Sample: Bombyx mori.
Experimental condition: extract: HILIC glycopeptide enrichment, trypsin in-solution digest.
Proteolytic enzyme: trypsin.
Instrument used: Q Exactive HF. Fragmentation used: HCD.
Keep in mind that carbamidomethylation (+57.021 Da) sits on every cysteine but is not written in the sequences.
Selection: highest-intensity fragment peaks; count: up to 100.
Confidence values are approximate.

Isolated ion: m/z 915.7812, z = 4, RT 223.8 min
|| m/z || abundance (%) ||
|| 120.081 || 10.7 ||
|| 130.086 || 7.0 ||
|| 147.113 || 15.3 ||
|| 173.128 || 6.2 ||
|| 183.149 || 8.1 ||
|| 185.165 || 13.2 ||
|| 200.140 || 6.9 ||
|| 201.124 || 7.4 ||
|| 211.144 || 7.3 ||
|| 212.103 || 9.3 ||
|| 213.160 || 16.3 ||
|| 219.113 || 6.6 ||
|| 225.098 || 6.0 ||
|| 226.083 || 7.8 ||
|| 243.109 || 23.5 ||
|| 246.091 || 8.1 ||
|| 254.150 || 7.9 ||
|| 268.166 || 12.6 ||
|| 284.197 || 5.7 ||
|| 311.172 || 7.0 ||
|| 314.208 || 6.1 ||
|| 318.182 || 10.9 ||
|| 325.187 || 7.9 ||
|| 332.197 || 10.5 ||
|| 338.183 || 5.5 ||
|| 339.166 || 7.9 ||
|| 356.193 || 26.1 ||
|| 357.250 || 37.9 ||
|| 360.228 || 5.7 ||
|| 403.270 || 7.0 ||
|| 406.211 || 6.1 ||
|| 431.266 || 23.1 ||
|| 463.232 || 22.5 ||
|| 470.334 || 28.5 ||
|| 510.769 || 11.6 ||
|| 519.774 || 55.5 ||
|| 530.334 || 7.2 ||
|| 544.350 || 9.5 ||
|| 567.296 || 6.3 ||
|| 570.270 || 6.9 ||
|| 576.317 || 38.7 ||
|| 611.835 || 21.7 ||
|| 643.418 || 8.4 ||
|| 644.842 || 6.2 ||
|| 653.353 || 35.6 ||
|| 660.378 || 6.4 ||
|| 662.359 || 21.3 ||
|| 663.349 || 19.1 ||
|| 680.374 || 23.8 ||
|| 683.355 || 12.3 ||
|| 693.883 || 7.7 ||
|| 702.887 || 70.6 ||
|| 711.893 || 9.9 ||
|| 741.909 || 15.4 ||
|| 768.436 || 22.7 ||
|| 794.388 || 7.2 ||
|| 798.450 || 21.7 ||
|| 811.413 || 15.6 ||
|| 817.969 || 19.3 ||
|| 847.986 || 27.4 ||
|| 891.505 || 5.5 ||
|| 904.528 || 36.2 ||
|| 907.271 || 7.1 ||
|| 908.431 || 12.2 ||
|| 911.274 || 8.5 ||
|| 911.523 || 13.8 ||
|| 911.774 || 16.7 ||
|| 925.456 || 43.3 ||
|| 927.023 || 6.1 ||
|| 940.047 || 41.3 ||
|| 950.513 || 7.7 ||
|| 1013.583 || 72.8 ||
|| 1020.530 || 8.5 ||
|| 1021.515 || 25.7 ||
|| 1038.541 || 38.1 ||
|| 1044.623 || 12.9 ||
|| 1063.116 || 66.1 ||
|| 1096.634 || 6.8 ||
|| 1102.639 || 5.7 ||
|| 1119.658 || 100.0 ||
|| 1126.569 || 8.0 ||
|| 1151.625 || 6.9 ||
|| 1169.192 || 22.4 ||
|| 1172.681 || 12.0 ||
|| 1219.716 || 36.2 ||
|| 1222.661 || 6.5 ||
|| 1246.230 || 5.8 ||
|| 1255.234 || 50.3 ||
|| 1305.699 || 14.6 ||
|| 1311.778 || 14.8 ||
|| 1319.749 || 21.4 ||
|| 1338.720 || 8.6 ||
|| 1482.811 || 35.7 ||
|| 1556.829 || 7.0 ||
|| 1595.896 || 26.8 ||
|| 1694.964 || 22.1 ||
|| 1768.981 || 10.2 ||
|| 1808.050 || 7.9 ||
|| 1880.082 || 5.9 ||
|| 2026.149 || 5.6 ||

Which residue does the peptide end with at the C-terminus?
It is lysine (K).

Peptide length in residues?
32 residues.

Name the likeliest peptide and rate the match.
QNLPNLMNLLATVLVFAIVIYFQGFRVDLPIK - 99%

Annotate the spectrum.
120.081 = imm(F), 130.086 = y1-NH3, 147.113 = y1, 173.128 = int. TV-CO, 183.149 = int. LP-CO, 185.165 = int. VL-CO, 201.124 = int. TV, 211.144 = int. LP, 212.103 = int. PN, 213.160 = int. VL, 219.113 = int. FA, 225.098 = b2-H2O, 226.083 = b2-NH3, 243.109 = b2, 246.091 = int. MN, 284.197 = int. AIV, 314.208 = int. TVL, 318.182 = int. VFA, 325.187 = int. NLP, 332.197 = int. FAI, 338.183 = b3-H2O, 339.166 = b3-NH3, 356.193 = b3, 357.250 = y3, 360.228 = int. LVF, 431.266 = int. LVFA, 470.334 = y4, 570.270 = int. PNLMN, 660.378 = y11^2, 662.359 = b6-H2O, 663.349 = b6-NH3, 680.374 = b6, 683.355 = int. PNLMNL, 741.909 = y12^2, 794.388 = b7-NH3, 798.450 = y13^2, 811.413 = b7, 847.986 = y14^2, 904.528 = y15^2, 908.431 = b8-NH3, 911.274 = prec-H2O^4, 911.523 = prec-NH3^4, 911.774 = prec-NH3^4 13C, 925.456 = b8, 940.047 = y16^2, 1013.583 = y17^2, 1020.530 = b9-H2O, 1021.515 = b9-NH3, 1038.541 = b9, 1044.623 = y9, 1063.116 = y18^2, 1119.658 = y19^2, 1151.625 = b10, 1169.192 = y20^2, 1172.681 = y10, 1219.716 = y21^2, 1222.661 = b11, 1246.230 = y22-H2O^2, 1255.234 = y22^2, 1305.699 = b12-H2O, 1311.778 = y23^2, 1319.749 = y11, 1482.811 = y12, 1595.896 = y13, 1694.964 = y14, 1808.050 = y15, 2026.149 = y17

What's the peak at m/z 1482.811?
Ion: y12. m/z: 1482.811. Corresponds to the last 12 residues (YFQGFRVDLPIK), charge 1+.

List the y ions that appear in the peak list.
y1, y3, y4, y9, y10, y11, y12, y13, y14, y15, y16, y17, y18, y19, y20, y21, y22 and y23.